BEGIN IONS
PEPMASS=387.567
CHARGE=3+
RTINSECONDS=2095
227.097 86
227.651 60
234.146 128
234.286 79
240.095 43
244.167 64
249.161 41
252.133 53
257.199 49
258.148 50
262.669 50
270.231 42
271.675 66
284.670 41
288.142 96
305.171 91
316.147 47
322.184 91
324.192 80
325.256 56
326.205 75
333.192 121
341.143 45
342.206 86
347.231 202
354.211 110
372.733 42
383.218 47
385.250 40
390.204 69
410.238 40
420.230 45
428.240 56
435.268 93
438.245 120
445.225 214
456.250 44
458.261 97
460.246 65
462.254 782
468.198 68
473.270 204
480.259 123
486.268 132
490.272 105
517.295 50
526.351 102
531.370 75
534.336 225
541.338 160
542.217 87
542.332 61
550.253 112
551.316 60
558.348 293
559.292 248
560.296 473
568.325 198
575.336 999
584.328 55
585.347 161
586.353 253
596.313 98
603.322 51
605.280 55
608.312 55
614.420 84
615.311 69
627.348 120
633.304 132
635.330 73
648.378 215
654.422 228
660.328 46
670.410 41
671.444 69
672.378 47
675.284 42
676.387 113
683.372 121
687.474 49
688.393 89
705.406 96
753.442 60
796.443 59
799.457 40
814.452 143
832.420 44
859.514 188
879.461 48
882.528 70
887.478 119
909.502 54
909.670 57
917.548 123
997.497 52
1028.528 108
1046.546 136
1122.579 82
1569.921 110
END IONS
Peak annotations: 234.146 is y2 +SK, 347.231 is y3 +L, 462.254 is y4 +D, 575.336 is y5 +L, 257.199 is b2 +KK, 473.270 is b4 +ES, 586.353 is b5 +I, 814.452 is b7 +LD, 445.225 is y4-NH3, 670.410 is y6-H2O, 887.478 is y8-NH3, 456.250 is b4-NH3, 796.443 is b7-H2O, 316.147 is internal-DLS, 458.261 is internal-KESI
Best candidate: KKESILDLSK
P(correct): 0.99
Alternative assignments: none close
Elemental formula: C51H93N13O17
Share of listed intensity explained: 30%
Backbone bonds with an ion: 6 of 9
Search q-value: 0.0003
Protein: U6 snRNA-associated Sm-like protein LSm7 (LSM7, Q9UK45)
Organism: Homo sapiens

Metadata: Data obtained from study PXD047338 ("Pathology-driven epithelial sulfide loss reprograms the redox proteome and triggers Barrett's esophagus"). Species of origin: Homo sapiens. Conditions of this sample: material: esophageal biopsy. The proteins were cleaved with trypsin. Instrument: timsTOF Pro 2.